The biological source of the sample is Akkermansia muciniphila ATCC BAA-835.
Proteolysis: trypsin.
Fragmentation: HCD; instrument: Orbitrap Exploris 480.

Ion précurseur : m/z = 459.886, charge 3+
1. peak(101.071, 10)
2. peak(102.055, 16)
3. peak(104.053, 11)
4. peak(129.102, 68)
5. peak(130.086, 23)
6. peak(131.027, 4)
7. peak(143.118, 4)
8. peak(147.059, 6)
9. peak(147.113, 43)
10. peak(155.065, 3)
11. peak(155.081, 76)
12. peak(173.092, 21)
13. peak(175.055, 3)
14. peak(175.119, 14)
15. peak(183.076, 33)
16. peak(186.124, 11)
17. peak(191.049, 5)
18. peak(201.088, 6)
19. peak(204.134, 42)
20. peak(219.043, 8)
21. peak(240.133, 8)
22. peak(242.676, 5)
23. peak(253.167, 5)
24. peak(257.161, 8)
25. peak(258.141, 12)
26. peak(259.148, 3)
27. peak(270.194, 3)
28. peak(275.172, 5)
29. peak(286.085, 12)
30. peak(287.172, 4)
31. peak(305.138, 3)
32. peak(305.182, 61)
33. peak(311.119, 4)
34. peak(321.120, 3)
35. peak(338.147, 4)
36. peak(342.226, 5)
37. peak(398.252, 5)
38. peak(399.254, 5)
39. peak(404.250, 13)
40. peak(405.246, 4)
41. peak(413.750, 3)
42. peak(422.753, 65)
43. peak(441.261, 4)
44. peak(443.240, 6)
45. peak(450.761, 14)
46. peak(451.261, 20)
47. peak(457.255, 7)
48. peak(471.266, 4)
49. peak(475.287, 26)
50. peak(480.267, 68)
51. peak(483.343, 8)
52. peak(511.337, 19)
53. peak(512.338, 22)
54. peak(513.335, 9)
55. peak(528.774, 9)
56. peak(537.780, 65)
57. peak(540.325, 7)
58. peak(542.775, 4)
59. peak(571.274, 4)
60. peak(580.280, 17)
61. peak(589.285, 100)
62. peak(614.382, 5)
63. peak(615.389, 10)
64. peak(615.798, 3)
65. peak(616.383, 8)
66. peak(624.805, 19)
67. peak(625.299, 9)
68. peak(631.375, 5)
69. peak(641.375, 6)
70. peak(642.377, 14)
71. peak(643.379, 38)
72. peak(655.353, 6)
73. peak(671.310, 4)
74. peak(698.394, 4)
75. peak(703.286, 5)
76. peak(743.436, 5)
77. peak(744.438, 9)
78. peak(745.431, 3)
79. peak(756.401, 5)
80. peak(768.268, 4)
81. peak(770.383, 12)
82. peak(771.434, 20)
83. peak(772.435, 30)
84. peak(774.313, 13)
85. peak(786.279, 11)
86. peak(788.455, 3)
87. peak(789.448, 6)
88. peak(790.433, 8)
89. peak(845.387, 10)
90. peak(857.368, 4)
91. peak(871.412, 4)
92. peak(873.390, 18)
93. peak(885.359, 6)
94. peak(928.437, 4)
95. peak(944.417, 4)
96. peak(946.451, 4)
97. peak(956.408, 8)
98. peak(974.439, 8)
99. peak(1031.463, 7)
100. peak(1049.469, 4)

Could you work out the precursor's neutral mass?
By the relation M = (m/z − 1.00728) × 3, M is 1376.636 Da.

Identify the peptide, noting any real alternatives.
EACDDGRGVAVTGK, 0.99

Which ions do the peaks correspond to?
102.055 (a1); 129.102 (y1-H2O); 130.086 (y1-NH3); 147.059 (internal-AC-CO); 147.113 (y1); 173.092 (a2); 175.055 (internal-AC); 183.076 (b2-H2O); 186.124 (y2-H2O); 191.049 (internal-CD-CO); 201.088 (b2); 204.134 (y2); 219.043 (internal-CD); 286.085 (b3-H2O); 287.172 (y3-H2O); 305.182 (y3); 404.250 (y4); 413.750 (y9-H2O++); 422.753 (y9++); 471.266 (y10-H2O++); 475.287 (y5); 480.267 (y10++); 528.774 (y11-H2O++); 537.780 (y11++); 580.280 (y12-H2O++); 589.285 (y12++); 615.798 (y13-H2O++); 624.805 (y13++); 631.375 (y7); 786.279 (b8-H2O); 885.359 (b9-H2O)